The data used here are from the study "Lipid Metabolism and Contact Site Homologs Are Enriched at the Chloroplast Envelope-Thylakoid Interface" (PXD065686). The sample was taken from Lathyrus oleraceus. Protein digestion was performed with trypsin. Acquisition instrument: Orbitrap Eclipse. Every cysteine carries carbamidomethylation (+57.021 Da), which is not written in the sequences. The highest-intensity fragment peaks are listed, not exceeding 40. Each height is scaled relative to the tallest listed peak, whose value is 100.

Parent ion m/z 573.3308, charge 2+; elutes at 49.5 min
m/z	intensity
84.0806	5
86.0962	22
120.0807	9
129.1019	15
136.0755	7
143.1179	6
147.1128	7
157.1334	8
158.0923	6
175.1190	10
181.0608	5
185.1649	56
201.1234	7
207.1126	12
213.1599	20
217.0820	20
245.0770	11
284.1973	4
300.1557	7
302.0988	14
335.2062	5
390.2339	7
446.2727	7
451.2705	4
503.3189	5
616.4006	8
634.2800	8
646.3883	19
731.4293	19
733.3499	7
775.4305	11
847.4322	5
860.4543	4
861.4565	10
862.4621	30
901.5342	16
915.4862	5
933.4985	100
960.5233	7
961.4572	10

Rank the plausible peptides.
  VIASESLSAIR, 99%

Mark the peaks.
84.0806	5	none
86.0962	22	imm(L/I)
120.0807	9	none
129.1019	15	none
136.0755	7	none
143.1179	6	none
147.1128	7	none
157.1334	8	none
158.0923	6	y1-NH3+
175.1190	10	y1+
181.0608	5	none
185.1649	56	a2+
201.1234	7	internal SL
207.1126	12	none
213.1599	20	b2+
217.0820	20	internal SE
245.0770	11	none
284.1973	4	b3+
300.1557	7	none
302.0988	14	none
335.2062	5	none
390.2339	7	none
446.2727	7	y4+
451.2705	4	none
503.3189	5	none
616.4006	8	none
634.2800	8	none
646.3883	19	y6+
731.4293	19	none
733.3499	7	none
775.4305	11	y7+
847.4322	5	none
860.4543	4	none
861.4565	10	none
862.4621	30	y8+
901.5342	16	none
915.4862	5	y9-H2O+
933.4985	100	y9+
960.5233	7	none
961.4572	10	none

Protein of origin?
Translation factor GUF1 homolog, chloroplastic (KIW84_051871, A0A9D4WN80, Pisum sativum), residues 627 to 637.

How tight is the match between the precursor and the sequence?
A theoretical m/z of 573.3299 puts the error at +1.6 ppm.

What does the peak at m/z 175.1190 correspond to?
The signal at m/z 175.1190 is annotated y1+: the last residue (R), charge 1+.

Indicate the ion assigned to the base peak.
You are looking at y9+ at m/z 933.4985, which corresponds to the last 9 residues (ASESLSAIR), charge 1+.